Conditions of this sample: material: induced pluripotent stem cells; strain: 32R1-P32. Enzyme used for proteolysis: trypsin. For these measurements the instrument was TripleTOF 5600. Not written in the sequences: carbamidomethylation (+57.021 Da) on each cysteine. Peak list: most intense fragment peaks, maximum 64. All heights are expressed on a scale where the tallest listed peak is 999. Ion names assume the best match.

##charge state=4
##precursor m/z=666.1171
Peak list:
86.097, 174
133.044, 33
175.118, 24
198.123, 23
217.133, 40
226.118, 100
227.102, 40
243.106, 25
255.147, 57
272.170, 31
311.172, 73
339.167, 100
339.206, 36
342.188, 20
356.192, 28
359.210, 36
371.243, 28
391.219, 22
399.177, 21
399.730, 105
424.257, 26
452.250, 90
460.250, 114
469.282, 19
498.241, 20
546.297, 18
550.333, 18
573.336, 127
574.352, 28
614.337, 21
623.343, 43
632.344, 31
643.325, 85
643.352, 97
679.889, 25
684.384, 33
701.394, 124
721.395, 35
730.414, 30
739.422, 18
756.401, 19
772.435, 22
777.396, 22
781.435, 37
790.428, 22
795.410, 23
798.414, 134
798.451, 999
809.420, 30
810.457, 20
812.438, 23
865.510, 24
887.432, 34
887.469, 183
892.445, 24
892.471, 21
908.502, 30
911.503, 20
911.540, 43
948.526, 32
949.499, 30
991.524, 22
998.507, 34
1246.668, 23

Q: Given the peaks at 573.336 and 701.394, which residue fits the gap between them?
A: gap=128.058; residue=glutamine (Q); residue mass=128.059

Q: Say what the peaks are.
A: 798.45 is y7, 86.10 is immonium L/I, 573.34 is y5, 701.39 is y6, 460.25 is y4, 399.73 is y7²⁺, 226.12 is int PQ, 339.17 is b4-NH3, 643.35 is y11²⁺, 452.25 is b5-NH3, 255.15 is y2-NH3, 623.34 is b12-H2O²⁺, 911.54 is y8, 781.44 is y7-NH3, 359.21 is y3, 133.04 is immonium C(cam), 632.34 is b12²⁺, 272.17 is y2, 949.50 is b9-NH3, 730.41 is b14-H2O²⁺, 908.50 is y16-NH3²⁺, 356.19 is b4, 243.11 is b3, 679.89 is b13-H2O²⁺, 175.12 is y1, 812.44 is b8-NH3, 1246.67 is b12-NH3, 198.12 is int PQ-CO, 391.22 is y7-NH3²⁺, 399.18 is int NFH, 469.28 is b5, 550.33 is b6-H2O, 739.42 is b14²⁺

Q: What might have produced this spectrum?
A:
1. QGGLLVNFHPSILTCLLPQLTSPR	confident

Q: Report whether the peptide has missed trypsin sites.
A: Zero.

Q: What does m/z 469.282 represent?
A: What appears at m/z 469.282 is b5, namely the first 5 residues (QGGLL), charge 1+.

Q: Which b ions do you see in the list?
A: b3, b4, b5, b12 and b14.